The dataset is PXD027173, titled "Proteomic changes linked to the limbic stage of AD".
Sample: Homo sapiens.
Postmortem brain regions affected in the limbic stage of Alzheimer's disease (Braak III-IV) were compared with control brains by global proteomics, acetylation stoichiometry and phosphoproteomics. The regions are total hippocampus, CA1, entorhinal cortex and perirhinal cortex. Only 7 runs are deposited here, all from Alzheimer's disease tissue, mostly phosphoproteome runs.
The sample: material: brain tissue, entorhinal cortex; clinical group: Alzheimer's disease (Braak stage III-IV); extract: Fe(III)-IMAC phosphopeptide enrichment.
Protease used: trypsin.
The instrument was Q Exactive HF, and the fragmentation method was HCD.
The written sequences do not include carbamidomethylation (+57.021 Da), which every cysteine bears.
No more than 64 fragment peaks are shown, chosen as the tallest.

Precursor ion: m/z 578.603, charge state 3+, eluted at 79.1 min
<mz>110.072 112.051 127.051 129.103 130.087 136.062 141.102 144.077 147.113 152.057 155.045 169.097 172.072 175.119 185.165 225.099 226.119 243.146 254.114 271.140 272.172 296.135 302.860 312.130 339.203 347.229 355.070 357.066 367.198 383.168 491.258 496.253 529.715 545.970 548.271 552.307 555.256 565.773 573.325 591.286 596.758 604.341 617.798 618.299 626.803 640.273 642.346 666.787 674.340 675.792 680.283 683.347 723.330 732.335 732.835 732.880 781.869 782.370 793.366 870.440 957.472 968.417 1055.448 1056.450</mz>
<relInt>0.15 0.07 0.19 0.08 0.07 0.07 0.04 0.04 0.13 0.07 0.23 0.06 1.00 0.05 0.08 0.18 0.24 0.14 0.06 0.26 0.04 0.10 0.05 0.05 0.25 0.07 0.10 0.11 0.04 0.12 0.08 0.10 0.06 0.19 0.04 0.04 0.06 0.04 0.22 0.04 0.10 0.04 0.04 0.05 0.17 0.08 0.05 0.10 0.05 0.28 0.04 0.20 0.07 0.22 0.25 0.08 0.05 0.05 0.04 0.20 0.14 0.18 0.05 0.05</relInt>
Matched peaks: 147.113 [y(1)] | 347.229 [y(3)] | 573.325 [y(5)] | 968.417 [y(8)] | 1055.448 [y(9)] | 596.758 [y(10)++] | 640.273 [y(11)++] | 675.792 [y(12)++] | 732.335 [y(13)++] | 781.869 [y(14)++] | 172.072 [b(2)] | 271.140 [b(3)] | 129.103 [y(1)-H2O] | 130.087 [y(1)-NH3] | 642.346 [y(6)-H3PO4] | 870.440 [y(8)-H3PO4] | 957.472 [y(9)-H3PO4] | 591.286 [y(11)-H3PO4++] | 626.803 [y(12)-H3PO4++] | 666.787 [y(12)-H2O++] | 683.347 [y(13)-H3PO4++] | 723.330 [y(13)-H2O++] | 732.880 [y(14)-H3PO4++] | 155.045 [b(2)-NH3] | 254.114 [b(3)-NH3] | 367.198 [b(4)-NH3] | 144.077 [a(2)] | 243.146 [a(3)] | 225.099 [internal-SH] | 296.135 [internal-ASH] | 312.130 [internal-SHS] | 383.168 [internal-ASHS] | 110.072 [immonium H] | 732.835 [y(13)++ isotope] | 782.370 [y(14)++ isotope] | 1056.450 [y(9) isotope]
Putative peptide: GNVLASHSPMS[Phospho]PESIK - 0.99
PTMs: phosphorylation on S11
Calculated monoisotopic mass: 1732.7855 Da
Share of listed intensity explained: 70%
Bonds covered: 10 of 15
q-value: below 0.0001
Organism: Homo sapiens